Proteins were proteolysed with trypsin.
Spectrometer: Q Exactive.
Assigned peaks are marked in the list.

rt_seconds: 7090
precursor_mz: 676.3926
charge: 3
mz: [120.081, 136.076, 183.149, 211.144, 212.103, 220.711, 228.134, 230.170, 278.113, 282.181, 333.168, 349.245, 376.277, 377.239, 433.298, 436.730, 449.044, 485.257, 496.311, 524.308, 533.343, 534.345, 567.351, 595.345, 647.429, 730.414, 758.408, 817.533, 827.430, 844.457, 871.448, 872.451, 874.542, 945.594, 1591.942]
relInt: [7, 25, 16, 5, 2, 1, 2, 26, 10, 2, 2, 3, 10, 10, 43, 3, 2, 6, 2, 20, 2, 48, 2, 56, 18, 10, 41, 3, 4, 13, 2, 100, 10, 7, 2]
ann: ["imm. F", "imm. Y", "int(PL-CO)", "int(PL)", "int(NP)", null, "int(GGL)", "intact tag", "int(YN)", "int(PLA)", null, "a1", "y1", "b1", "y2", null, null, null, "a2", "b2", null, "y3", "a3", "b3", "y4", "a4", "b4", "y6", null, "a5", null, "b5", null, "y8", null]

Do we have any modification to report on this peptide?
Yes - a TMT 6/10/11-plex tag on the N-terminus and a TMT 6/10/11-plex tag on K15.

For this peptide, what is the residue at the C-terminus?
Lysine, symbol K.

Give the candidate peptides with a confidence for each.
[TMT6plex]-FFAYNPLAGGLLTGK[TMT6plex]
Posterior probability: 0.99